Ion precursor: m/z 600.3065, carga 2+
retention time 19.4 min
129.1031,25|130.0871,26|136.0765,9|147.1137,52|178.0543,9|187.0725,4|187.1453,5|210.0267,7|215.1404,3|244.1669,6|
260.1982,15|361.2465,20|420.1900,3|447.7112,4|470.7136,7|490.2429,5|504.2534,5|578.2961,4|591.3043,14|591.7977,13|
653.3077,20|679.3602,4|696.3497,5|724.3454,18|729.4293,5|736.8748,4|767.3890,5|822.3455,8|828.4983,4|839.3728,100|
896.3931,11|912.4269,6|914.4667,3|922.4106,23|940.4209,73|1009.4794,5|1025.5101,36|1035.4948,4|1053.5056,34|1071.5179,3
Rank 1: REFGYADTIK 0.99
Monoisotopic mass: 1198.5982 Da
Mass error: +0.2 ppm
Source protein: DNA-directed RNA polymerase subunit beta' (rpoC, Q1Q127)
Species: Kuenenia stuttgartiensis
Observed mass: 1198.598 Da
Peptide ends: one end was not made by the enzyme
Residues the ladder does not order: R1-E2, F3-G4
Ion assignments:
129.1031,25 = y1-H2O|130.0871,26 = y1-NH3|136.0765,9 = Imm-Y|147.1137,52 = y1|178.0543,9 = ?|187.0725,4 = internal-AD|187.1453,5 = internal-TI-CO|210.0267,7 = ?|215.1404,3 = internal-TI|244.1669,6 = ?|
260.1982,15 = y2|361.2465,20 = y3|420.1900,3 = b7 2+|447.7112,4 = ?|470.7136,7 = b8 2+|490.2429,5 = b4|504.2534,5 = ?|578.2961,4 = ?|591.3043,14 = parent-H2O 2+|591.7977,13 = parent-NH3 2+|
653.3077,20 = b5|679.3602,4 = ?|696.3497,5 = a6|724.3454,18 = b6|729.4293,5 = ?|736.8748,4 = ?|767.3890,5 = ?|822.3455,8 = b7-NH3|828.4983,4 = ?|839.3728,100 = b7|
896.3931,11 = ?|912.4269,6 = a8|914.4667,3 = y8|922.4106,23 = b8-H2O|940.4209,73 = b8|1009.4794,5 = ?|1025.5101,36 = a9|1035.4948,4 = b9-H2O|1053.5056,34 = b9|1071.5179,3 = ?

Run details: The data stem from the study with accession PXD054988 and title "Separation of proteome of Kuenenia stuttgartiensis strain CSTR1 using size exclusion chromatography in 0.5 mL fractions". Species sampled: Candidatus Kuenenia stuttgartensis. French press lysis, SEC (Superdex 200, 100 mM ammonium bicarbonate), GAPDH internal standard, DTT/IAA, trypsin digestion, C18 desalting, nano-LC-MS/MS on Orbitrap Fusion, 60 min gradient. Digestion of the proteins employed trypsin. Acquisition details: instrument Orbitrap Fusion, fragmentation HCD.